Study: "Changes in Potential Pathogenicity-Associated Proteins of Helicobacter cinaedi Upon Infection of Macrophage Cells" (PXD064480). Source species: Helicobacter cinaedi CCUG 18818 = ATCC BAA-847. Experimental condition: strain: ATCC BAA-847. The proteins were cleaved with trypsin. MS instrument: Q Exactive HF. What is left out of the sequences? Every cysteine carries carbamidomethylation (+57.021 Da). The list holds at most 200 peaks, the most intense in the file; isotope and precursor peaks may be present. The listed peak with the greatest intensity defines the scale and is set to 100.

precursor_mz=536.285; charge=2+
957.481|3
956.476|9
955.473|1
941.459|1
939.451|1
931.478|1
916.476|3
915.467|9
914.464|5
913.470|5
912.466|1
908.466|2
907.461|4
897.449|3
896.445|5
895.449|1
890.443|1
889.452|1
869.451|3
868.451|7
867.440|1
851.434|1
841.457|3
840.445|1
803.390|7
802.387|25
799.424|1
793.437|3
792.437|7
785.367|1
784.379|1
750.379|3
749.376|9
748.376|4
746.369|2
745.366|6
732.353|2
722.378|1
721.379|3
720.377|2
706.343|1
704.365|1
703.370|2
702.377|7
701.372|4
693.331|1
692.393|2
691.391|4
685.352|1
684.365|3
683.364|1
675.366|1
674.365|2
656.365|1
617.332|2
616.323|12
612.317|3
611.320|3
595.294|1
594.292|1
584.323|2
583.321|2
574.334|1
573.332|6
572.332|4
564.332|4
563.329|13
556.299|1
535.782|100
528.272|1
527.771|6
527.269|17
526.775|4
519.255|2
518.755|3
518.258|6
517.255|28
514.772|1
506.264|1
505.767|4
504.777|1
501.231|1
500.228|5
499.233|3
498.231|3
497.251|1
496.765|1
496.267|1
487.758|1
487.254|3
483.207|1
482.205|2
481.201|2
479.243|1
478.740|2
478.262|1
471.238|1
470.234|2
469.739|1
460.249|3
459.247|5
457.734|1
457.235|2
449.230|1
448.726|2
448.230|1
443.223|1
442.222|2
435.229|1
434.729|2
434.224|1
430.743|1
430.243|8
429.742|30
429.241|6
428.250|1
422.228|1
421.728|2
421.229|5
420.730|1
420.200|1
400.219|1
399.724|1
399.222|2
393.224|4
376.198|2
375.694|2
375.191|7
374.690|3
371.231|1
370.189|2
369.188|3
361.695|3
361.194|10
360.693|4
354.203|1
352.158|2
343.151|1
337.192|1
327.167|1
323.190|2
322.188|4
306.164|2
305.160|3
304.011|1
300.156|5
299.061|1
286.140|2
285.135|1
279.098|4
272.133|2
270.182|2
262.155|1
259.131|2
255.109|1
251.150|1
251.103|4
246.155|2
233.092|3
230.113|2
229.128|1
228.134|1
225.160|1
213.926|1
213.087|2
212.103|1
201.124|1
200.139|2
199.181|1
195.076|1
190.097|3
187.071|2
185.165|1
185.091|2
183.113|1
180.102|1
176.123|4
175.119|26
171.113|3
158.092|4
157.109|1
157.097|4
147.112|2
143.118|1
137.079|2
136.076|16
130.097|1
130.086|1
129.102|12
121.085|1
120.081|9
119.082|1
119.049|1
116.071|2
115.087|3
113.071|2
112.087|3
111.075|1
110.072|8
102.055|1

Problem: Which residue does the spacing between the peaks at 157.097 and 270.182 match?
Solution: The gap comes to 113.085. The residue that fits is leucine or isoleucine (L/I), residue mass 113.084.

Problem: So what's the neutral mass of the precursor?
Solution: With 1.00728 as the proton mass, (m/z − 1.00728) × 2 = 1070.555 Da.

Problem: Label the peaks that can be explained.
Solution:
  102.055 Imm-E
  112.087 Imm-R-NH3
  129.102 a2
  157.097 b2
  157.109 y1-H2O
  158.092 y1-NH3
  175.119 y1
  176.123 y1 13C
  270.182 b3
  272.133 y2-NH3
  286.140 internal GEV
  300.156 internal LGE
  399.222 internal VLGE
  420.200 y3
  500.228 y4-NH3
  501.231 y4-NH3 13C
  517.255 y4
  518.258 y4 13C
  616.323 y5
  617.332 y5 13C
  745.366 y6
  746.369 y6 13C
  784.379 y7-H2O
  785.367 y7-NH3
  802.387 y7
  803.390 y7 13C
  915.467 y8
  916.476 y8 13C

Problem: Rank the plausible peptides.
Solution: GVLGEVPMNR
Certainty: confident, 99%

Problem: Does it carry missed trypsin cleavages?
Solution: Zero.

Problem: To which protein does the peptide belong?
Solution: Exopolyphosphatase (ppx, A0AAI8QG52), residues 49 to 58.

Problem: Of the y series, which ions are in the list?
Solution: y1, y3, y4, y5, y6, y7 and y8.